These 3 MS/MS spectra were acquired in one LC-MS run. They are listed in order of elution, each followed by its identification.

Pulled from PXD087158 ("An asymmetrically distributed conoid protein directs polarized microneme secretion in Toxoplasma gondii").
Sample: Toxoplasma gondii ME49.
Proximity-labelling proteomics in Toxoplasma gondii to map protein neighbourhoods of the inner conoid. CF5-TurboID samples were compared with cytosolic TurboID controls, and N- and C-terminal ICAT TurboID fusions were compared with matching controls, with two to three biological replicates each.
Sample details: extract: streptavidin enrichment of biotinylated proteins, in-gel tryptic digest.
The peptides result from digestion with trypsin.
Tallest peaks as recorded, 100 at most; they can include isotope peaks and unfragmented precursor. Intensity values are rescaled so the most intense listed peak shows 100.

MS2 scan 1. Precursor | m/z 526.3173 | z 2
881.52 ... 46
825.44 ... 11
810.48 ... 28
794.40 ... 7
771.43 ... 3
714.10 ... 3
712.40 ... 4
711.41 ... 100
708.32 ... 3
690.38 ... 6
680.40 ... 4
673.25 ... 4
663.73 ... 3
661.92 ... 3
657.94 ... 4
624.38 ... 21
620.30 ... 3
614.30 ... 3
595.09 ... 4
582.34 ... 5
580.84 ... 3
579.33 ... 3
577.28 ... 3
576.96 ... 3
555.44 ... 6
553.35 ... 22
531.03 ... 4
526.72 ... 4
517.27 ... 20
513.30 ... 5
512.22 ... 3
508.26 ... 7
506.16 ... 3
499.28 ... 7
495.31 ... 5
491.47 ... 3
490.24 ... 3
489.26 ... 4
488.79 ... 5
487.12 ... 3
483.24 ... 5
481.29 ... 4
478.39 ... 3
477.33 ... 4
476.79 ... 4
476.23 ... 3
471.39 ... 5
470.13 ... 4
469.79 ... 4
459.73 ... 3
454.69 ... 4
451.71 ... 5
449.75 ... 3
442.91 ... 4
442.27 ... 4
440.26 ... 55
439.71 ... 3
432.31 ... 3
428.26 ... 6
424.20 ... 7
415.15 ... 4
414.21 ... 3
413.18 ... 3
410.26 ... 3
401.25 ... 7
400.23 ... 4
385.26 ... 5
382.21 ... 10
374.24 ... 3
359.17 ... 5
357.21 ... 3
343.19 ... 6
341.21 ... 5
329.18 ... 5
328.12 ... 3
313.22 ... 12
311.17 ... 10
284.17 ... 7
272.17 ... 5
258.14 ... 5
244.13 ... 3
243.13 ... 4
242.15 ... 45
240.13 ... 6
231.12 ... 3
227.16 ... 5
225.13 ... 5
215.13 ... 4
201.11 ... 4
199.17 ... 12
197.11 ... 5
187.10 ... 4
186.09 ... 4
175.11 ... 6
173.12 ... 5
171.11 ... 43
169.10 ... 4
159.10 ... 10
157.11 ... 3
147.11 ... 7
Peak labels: 272.17 [y2 +PR], 440.26 [y4 +PA], 553.35 [y5 +L], 624.38 [y6 +A], 711.41 [y7 +S], 810.48 [y8 +V], 881.52 [y9 +A], 171.11 [b2 +AV], 242.15 [b3 +A], 499.28 [b6 +VSA], 240.13 [int AVS-H2O], 258.14 [int AVS], 329.18 [int AVSA], 357.21 [int VAVS]
First choice: AVAVSALPAPR - 0.99
Formula: C47H82N14O13; Precursor error: +1.4 ppm; Protein's organism: Toxoplasma gondii; Order taken from the database: A1-V2, P8-A9, P10-R11

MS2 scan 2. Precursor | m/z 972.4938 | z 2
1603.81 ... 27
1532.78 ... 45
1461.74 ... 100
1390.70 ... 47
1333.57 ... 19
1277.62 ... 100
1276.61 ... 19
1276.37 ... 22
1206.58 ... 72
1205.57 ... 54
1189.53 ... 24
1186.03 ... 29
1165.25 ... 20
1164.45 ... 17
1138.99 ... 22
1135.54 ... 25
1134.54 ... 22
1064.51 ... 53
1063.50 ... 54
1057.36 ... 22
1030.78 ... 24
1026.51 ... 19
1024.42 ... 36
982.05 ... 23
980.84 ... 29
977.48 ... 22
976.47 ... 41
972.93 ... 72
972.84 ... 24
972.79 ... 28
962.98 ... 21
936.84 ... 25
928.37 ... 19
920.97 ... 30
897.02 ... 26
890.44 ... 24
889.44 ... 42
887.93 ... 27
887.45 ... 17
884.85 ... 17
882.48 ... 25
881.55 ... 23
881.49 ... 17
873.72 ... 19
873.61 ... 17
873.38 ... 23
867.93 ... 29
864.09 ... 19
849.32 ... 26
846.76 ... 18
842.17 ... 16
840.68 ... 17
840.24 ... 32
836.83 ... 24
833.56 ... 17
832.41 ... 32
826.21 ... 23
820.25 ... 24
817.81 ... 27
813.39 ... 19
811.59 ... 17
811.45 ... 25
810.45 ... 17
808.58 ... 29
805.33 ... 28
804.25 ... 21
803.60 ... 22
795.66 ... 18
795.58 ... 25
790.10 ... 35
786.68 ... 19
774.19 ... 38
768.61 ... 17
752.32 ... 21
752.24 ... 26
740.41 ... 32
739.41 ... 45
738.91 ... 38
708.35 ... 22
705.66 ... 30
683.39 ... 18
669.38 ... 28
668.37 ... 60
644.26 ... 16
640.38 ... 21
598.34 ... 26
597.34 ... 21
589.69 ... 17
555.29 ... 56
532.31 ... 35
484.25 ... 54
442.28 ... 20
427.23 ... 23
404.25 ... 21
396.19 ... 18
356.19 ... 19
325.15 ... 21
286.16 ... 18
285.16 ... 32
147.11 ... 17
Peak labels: 147.11 [y1 +K], 404.25 [y4 +ASV], 532.31 [y6 +GA], 832.41 [y9 +GQD], 889.44 [y10 +G], 976.47 [y11 +S], 1063.50 [y12 +S], 1134.54 [y13 +A], 1205.57 [y14 +A], 1276.61 [y15 +A], 484.25 [b6], 555.29 [b7 +A], 668.37 [b8 +L], 739.41 [b9 +A], 810.45 [b10 +A], 881.49 [b11 +A], 325.15 [b4-NH3], 396.19 [b5-NH3], 640.38 [a8], 669.38 [b8+i], 740.41 [b9+i], 890.44 [y10+i], 1064.51 [y12+i], 1135.54 [y13+i], 1206.58 [y14+i]
First choice: AAAQAAALAAASSGGQDGAASVK - 0.99
Formula: C79H134N26O31; Precursor error: +1.1 ppm; Protein's organism: Toxoplasma gondii; Order taken from the database: A1-A6, G15-D17, G18-A19, A20-V22

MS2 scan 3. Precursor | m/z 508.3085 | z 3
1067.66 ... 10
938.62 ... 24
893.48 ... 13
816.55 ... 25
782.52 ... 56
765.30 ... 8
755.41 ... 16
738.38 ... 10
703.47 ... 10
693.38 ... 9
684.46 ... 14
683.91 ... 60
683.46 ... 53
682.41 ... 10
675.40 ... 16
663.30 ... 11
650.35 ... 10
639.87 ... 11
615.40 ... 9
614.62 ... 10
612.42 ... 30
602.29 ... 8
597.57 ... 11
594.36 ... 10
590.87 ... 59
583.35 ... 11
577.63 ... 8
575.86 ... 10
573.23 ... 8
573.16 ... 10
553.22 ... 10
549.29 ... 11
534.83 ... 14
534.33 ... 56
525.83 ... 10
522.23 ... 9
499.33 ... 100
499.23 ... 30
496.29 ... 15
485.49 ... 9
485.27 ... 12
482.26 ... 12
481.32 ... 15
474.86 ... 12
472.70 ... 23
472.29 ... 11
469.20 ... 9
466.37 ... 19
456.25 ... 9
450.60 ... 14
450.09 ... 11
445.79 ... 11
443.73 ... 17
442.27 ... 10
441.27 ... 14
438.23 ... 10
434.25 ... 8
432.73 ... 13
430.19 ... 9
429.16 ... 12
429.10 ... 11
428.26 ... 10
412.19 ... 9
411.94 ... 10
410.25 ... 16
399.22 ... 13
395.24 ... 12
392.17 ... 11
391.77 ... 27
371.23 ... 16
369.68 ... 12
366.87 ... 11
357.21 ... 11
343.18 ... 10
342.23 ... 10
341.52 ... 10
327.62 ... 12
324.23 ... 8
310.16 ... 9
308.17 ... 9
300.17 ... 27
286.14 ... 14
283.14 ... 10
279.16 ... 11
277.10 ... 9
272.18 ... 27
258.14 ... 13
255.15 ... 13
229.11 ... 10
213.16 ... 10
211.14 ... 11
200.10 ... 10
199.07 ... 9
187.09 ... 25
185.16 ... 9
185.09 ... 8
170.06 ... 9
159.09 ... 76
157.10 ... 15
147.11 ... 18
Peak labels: 147.11 [y1 +K], 499.33 [y4 +PVR], 612.42 [y5 +L], 683.46 [y6 +A], 342.23 [y6²⁺], 782.52 [y7 +V], 391.77 [y7²⁺], 938.62 [y9 +GV], 1067.66 [y10 +E], 534.33 [y10²⁺], 590.87 [y11²⁺ +L], 683.91 [y12²⁺ +W], 157.10 [b2 +GV], 343.18 [b3 +W], 675.40 [y12-NH3²⁺], 893.48 [b9-H2O], 286.14 [int EGV], 399.22 [int LEGV], 159.09 [immonium W], 534.83 [y10²⁺+i], 684.46 [y6+i]
First choice: GVWLEGVVALPVRK - 0.99
Formula: C72H119N19O17; Precursor error: +0.4 ppm; Protein's organism: Toxoplasma gondii; Order taken from the database: G1-V2, G6-V7, P11-R13